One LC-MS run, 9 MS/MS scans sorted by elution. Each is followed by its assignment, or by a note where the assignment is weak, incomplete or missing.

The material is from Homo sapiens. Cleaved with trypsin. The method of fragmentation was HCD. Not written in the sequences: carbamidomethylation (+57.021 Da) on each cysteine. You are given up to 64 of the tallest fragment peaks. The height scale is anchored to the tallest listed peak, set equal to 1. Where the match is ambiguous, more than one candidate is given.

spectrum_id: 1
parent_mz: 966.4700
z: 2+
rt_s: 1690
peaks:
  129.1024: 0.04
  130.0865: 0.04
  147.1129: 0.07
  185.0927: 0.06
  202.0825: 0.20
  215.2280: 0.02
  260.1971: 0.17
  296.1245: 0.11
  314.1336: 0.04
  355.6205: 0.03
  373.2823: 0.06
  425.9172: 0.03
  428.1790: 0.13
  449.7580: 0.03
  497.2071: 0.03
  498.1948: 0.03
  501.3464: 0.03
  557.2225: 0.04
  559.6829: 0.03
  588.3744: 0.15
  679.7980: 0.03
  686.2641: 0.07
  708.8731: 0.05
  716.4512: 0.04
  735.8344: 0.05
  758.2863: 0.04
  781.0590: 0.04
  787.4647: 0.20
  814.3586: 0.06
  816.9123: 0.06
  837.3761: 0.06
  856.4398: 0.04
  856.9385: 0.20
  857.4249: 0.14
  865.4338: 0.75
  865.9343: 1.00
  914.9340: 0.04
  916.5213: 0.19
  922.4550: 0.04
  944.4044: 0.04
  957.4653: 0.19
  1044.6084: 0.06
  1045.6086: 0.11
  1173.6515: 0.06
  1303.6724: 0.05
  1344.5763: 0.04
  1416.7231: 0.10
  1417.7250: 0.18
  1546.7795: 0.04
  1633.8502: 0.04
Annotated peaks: 147.1129 y1, 260.1971 y2, 373.2823 y3, 501.3464 y4, 588.3744 y5, 787.4647 y7, 916.5213 y8, 1044.6084 y9, 1173.6515 y10, 1416.7231 y12, 708.8731 y12^2, 816.9123 y14^2, 865.4338 y15^2, 922.4550 y16^2, 202.0825 b2, 758.2863 b7, 129.1024 y1-H2O, 130.0865 y1-NH3, 449.7580 y8-H2O^2, 856.4398 y15-H2O^2, 497.2071 b5-H2O, 957.4653 precursor-NH3^2, 185.0927 int. PS, 296.1245 int. PSE-H2O, 314.1336 int. PSE, 428.1790 int. NPSE, 557.2225 int. PSENE, 686.2641 int. PSENEE, 856.9385 y15-H2O^2 iso1, 865.9343 y15^2 iso1, 1045.6086 y9 iso1, 1417.7250 y12 iso1
Possible peptides:
1. SNPSENEEKEAQSQLIK with an M+1 precursor | very likely, 90%
Protein: DnaJ homolog subfamily C member 3 (DNAJC3, Q13217)
Residues: 134-150
Taxon: Homo sapiens

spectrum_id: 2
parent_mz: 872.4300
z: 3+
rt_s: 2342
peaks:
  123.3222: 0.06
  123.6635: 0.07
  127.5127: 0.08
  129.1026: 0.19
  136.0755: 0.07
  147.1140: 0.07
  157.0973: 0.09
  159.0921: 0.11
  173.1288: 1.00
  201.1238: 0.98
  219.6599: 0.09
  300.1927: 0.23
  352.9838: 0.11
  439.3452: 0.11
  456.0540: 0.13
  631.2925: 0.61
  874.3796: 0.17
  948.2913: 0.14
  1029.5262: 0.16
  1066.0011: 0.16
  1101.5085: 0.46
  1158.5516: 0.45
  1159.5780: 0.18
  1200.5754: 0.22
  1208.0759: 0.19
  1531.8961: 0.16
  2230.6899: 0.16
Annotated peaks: 147.1140 y1, 631.2925 y5, 874.3796 y7, 1101.5085 y9, 1200.5754 y10, 1158.5516 y18^2, 1208.0759 y19^2, 201.1238 b2, 300.1927 b3, 129.1026 y1-H2O, 173.1288 a2, 159.0921 imm W
Possible peptides:
1. SIVWDEKKN[+0.9840]QWVNLNEPEEEK | likely, 65%
2. SIVWDEKKNQ[+0.9840]WVNLNEPEEEK | long shot, 25%
Positional isomers that this scan does not fully resolve.
Protein: Protein transport protein Sec16A (SEC16A, O15027)
Residues: 2130-2150
Taxon: Homo sapiens

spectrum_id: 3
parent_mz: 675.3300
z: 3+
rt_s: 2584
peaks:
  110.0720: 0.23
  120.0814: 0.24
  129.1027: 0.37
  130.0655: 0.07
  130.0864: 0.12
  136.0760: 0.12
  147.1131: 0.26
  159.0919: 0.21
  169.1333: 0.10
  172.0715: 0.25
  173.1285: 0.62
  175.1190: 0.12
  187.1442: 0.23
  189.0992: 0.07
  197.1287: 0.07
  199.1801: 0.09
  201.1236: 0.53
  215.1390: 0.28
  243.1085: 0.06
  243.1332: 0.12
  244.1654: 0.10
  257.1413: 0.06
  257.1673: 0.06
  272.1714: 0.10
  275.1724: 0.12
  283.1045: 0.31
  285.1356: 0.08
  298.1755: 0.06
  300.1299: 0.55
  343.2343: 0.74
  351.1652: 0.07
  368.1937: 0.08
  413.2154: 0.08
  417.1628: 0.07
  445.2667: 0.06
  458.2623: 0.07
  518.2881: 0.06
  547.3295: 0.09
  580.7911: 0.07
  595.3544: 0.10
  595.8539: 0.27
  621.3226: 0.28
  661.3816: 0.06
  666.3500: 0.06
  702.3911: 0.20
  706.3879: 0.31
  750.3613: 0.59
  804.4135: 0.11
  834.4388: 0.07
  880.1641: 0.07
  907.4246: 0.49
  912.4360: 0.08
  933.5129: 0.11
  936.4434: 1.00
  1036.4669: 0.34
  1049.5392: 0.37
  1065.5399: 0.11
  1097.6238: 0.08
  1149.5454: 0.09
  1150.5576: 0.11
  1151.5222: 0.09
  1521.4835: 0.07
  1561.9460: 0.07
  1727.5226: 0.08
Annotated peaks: 147.1131 y1, 343.2343 y3, 458.2623 y4, 621.3226 y5, 750.3613 y6, 936.4434 y7, 1049.5392 y8, 129.1027 y1-H2O, 130.0864 y1-NH3, 580.7911 y9-NH3^2, 300.1299 int. GNQ, 413.2154 int. GNQL, 110.0720 imm H, 136.0760 imm Y, 159.0919 imm W
Possible peptides:
1. CHHLKGNQLWEYDPVK | very likely, 90%
Precursor error: -2.6 ppm
Protein: Polypeptide N-acetylgalactosaminyltransferase 1 (GALNT1, Q10472)
Residues: 497-512
Taxon: Homo sapiens

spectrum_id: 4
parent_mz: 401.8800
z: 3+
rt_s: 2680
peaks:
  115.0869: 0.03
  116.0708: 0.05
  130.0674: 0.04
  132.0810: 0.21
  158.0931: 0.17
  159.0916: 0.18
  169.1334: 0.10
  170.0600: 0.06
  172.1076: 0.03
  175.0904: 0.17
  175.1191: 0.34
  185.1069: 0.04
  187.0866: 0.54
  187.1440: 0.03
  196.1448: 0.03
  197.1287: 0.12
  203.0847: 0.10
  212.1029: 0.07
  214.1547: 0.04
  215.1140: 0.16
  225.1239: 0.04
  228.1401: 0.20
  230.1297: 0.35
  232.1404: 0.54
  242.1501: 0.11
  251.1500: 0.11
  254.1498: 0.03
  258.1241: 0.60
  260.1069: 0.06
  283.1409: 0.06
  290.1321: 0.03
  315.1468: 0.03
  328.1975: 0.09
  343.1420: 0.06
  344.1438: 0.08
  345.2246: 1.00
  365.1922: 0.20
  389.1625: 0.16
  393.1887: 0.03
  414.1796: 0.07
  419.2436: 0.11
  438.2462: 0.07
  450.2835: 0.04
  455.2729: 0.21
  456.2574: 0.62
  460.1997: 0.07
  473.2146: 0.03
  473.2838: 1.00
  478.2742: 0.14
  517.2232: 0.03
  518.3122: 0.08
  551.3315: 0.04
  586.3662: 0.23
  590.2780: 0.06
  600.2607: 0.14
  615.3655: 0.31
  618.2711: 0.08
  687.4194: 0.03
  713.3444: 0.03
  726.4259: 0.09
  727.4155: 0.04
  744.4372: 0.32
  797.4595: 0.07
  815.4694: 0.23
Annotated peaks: 175.1191 y1, 232.1404 y2, 345.2246 y3, 473.2838 y4, 586.3662 y5, 687.4194 y6, 744.4372 y7, 815.4694 y8, 258.1241 b2, 389.1625 b3, 460.1997 b4, 517.2232 b5, 618.2711 b6, 158.0931 y1-NH3, 215.1140 y2-NH3, 328.1975 y3-NH3, 455.2729 y4-H2O, 456.2574 y4-NH3, 726.4259 y7-H2O, 727.4155 y7-NH3, 797.4595 y8-H2O, 600.2607 b6-H2O, 713.3444 b7-H2O, 230.1297 a2, 590.2780 a6, 175.0904 int. MA-CO, 203.0847 int. MA, 214.1547 int. LQ-CO, 242.1501 int. LQ, 260.1069 int. MAG, 159.0916 imm W
Possible peptides:
1. AWMAGTLQLGR | near certain, 99%
Precursor error: -4.0 ppm
Protein: Hyaluronidase-1 (HYAL1, Q12794)
Residues: 181-191
Taxon: Homo sapiens

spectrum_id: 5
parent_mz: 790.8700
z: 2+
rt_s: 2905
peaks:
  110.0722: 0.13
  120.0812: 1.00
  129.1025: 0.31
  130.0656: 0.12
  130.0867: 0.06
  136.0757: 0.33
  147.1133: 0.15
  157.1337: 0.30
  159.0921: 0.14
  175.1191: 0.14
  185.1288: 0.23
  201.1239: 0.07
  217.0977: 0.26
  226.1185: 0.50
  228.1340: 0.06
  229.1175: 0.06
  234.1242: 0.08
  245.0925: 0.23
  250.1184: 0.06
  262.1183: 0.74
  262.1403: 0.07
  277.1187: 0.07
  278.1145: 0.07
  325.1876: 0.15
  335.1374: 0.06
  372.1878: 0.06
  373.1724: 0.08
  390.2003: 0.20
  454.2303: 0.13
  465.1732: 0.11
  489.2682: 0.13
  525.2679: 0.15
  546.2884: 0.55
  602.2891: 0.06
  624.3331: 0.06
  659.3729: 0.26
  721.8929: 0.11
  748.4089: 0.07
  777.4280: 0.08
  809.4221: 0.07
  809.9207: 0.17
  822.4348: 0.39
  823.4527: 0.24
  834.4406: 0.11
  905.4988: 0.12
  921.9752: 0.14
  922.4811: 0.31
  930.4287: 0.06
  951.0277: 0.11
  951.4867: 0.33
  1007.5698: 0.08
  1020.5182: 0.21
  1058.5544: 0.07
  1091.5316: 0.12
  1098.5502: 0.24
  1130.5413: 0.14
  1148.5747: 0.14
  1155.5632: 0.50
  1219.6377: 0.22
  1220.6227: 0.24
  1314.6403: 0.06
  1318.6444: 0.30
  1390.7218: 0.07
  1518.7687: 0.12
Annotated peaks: 147.1133 y1, 262.1403 y2, 390.2003 y3, 489.2682 y4, 546.2884 y5, 659.3729 y6, 822.4348 y7, 951.4867 y8, 1098.5502 y9, 1155.5632 y10, 1318.6444 y11, 262.1183 b2, 129.1025 y1-H2O, 130.0867 y1-NH3, 372.1878 y3-H2O, 373.1724 y3-NH3, 245.0925 b2-NH3, 465.1732 b4-NH3, 234.1242 a2, 228.1340 int. VQ, 250.1184 int. NY-CO, 277.1187 int. FE, 278.1145 int. NY, 335.1374 int. NYG, 120.0812 imm F, 136.0757 imm Y
Possible peptides:
1. FNYGFEYLGVQDK with an M+1 precursor | very likely, 90%
Protein: Cytoplasmic dynein 1 heavy chain 1 (DYNC1H1, Q14204)
Residues: 1866-1878
Taxon: Homo sapiens

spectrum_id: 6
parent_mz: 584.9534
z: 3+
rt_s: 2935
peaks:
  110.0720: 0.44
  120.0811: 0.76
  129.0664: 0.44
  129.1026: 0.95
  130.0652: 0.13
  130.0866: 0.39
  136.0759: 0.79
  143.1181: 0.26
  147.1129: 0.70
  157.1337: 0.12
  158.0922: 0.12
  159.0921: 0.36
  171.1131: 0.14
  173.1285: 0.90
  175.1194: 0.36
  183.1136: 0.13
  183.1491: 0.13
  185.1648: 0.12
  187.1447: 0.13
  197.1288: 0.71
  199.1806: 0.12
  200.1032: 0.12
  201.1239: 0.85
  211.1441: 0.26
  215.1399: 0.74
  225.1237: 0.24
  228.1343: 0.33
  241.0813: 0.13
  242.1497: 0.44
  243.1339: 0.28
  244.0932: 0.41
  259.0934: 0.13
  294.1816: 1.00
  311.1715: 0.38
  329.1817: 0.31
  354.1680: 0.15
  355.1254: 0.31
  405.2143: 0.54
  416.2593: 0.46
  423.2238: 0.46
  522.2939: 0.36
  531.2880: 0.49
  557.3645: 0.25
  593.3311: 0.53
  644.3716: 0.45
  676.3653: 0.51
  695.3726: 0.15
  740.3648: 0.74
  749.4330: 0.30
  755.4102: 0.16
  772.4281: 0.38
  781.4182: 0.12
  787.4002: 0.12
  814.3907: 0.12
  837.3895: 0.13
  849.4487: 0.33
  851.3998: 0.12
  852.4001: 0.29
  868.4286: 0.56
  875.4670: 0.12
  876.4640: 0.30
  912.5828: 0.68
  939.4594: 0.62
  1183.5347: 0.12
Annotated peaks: 147.1129 y1, 294.1816 y2, 423.2238 y3, 522.2939 y4, 593.3311 y5, 740.3648 y6, 868.4286 y7, 939.4594 y8, 129.0664 b2, 242.1497 b3, 329.1817 b4, 814.3907 b8, 129.1026 y1-H2O, 130.0866 y1-NH3, 405.2143 y3-H2O, 676.3653 y6-CH4SO, 851.3998 y7-NH3, 875.4670 y8-CH4SO, 311.1715 b4-H2O, 120.0811 imm F
Possible peptides:
1. GALSLEDQAQM[+15.9949]AVEFK | near certain, 99%
Precursor error: -0.9 ppm
Protein: Hyaluronidase-1 (HYAL1, Q12794)
Residues: 402-417
Taxon: Homo sapiens

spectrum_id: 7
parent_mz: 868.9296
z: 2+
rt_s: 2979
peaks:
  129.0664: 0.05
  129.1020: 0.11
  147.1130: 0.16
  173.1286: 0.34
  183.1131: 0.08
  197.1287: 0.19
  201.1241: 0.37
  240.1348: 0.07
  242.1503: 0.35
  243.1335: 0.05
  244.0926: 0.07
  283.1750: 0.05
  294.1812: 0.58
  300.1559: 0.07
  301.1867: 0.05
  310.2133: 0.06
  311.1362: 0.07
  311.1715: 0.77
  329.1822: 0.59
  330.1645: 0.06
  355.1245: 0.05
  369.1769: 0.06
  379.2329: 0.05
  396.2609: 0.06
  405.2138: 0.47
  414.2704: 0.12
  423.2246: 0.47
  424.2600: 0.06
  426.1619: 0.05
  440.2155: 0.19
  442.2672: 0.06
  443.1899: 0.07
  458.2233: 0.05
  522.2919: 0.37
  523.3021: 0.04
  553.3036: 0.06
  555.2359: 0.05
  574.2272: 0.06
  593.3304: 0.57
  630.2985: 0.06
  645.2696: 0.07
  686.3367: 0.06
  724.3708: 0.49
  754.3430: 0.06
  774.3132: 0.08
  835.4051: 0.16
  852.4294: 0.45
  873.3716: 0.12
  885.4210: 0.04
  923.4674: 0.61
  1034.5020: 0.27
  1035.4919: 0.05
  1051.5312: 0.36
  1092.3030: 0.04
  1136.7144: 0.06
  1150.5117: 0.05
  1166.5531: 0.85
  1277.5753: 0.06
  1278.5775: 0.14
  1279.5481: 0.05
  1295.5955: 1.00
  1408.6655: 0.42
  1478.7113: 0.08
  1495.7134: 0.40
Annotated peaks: 147.1130 y1, 294.1812 y2, 423.2246 y3, 522.2919 y4, 593.3304 y5, 724.3708 y6, 852.4294 y7, 923.4674 y8, 1051.5312 y9, 1166.5531 y10, 1295.5955 y11, 1495.7134 y13, 129.0664 b2, 242.1503 b3, 329.1822 b4, 442.2672 b5, 686.3367 b7, 129.1020 y1-H2O, 405.2138 y3-H2O, 835.4051 y7-NH3, 1034.5020 y9-NH3, 1277.5753 y11-H2O, 1278.5775 y11-NH3, 311.1715 b4-H2O, 424.2600 b5-H2O, 553.3036 b6-H2O, 301.1867 a4, 414.2704 a5, 173.1286 int. LS-CO, 183.1131 int. LS-H2O, 201.1241 int. LS, 243.1335 int. LE, 244.0926 int. DQ, 300.1559 int. AVE, 330.1645 int. SLE, 443.1899 int. DQAQ
Possible peptides:
1. GALSLEDQAQMAVEFK | near certain, 99%
Precursor error: -0.3 ppm
Protein: Hyaluronidase-1 (HYAL1, Q12794)
Residues: 402-417
Taxon: Homo sapiens

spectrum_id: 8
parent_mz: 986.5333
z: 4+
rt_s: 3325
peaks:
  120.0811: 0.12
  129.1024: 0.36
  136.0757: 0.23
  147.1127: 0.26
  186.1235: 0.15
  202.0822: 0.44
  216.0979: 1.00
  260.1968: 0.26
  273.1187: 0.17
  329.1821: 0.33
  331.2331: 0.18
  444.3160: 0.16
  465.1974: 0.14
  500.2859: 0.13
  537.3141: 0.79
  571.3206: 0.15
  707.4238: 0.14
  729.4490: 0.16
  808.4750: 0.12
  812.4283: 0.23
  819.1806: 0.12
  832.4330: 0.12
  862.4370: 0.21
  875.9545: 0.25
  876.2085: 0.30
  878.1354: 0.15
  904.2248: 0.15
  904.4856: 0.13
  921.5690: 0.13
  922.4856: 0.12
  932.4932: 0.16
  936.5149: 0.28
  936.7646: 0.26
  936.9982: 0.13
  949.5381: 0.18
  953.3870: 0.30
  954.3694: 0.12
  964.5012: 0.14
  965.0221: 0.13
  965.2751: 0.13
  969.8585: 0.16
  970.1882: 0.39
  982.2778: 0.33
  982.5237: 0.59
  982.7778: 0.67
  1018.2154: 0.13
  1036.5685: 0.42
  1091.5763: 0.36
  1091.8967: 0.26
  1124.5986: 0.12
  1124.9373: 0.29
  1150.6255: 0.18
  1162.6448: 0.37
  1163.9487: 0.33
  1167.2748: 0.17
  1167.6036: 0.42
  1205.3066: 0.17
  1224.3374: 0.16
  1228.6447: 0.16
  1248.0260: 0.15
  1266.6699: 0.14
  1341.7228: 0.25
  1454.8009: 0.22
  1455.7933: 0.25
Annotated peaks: 147.1127 y1, 260.1968 y2, 331.2331 y3, 444.3160 y4, 729.4490 y7, 949.5381 y9, 1036.5685 y10, 1124.9373 y28^3, 1162.6448 y29^3, 1224.3374 y31^3, 1248.0260 y32^3, 202.0822 b2, 273.1187 b3, 571.3206 b6, 832.4330 b14^2, 812.4283 b20^3, 1266.6699 b21^2, 969.8585 b24^3, 1167.2748 b30^3, 1228.6447 b32^3, 129.1024 y1-H2O, 982.2778 precursor-NH3^4, 707.4238 int. PRKEPV, 120.0811 imm F, 136.0757 imm Y, 970.1882 b24^3 iso1, 982.5237 precursor-NH3^4 iso1, 982.7778 precursor-NH3^4 iso2, 1167.6036 b30^3 iso1
Possible peptides:
1. SNAGKINYVFRHYIFNPRKEPVYLSGYGVELAIK | very likely, 90%
Precursor error: +2.4 ppm
Protein: UDP-glucose:glycoprotein glucosyltransferase 1 (UGGT1, Q9NYU2)
Residues: 218-251
Taxon: Homo sapiens

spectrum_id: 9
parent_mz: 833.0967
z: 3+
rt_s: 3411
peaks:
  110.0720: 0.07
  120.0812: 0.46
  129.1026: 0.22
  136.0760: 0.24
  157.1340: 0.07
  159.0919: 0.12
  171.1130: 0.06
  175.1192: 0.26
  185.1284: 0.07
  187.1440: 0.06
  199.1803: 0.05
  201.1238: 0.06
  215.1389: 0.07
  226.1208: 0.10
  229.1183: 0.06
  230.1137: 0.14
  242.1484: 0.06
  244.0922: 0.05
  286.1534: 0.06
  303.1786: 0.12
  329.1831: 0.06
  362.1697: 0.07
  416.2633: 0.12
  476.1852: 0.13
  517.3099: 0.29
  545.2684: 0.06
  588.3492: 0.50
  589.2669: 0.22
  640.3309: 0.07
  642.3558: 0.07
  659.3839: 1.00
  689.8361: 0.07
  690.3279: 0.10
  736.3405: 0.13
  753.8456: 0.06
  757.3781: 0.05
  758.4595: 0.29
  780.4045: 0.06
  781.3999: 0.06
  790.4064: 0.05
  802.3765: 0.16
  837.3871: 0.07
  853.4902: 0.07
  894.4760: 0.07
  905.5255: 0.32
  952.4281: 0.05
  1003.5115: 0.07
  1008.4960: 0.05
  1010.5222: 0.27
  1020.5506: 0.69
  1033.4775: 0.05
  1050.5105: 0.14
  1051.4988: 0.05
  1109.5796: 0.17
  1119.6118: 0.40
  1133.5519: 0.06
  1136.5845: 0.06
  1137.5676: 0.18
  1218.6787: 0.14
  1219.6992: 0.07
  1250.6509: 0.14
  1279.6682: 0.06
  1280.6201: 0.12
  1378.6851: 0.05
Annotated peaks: 175.1192 y1, 303.1786 y2, 416.2633 y3, 517.3099 y4, 588.3492 y5, 659.3839 y6, 758.4595 y7, 905.5255 y8, 1020.5506 y9, 1119.6118 y10, 1218.6787 y11, 476.1852 b4, 589.2669 b5, 736.3405 b6, 837.3871 b7, 1050.5105 b9, 1378.6851 b12, 286.1534 y2-NH3, 642.3558 y6-NH3, 1003.5115 y9-NH3, 1033.4775 b9-NH3, 1133.5519 b10-H2O, 171.1130 int. VA, 187.1440 int. TL-CO, 201.1238 int. VT, 215.1389 int. TL, 230.1137 int. TQ, 329.1831 int. VTQ, 362.1697 int. VDF, 120.0812 imm F
Possible peptides:
1. MSEQIFTNVTQVVDFVAATLQR | near certain, 99%
Precursor error: +0.0 ppm
Protein: Transport and Golgi organization protein 6 homolog (TANGO6, Q9C0B7)
Residues: 654-675
Taxon: Homo sapiens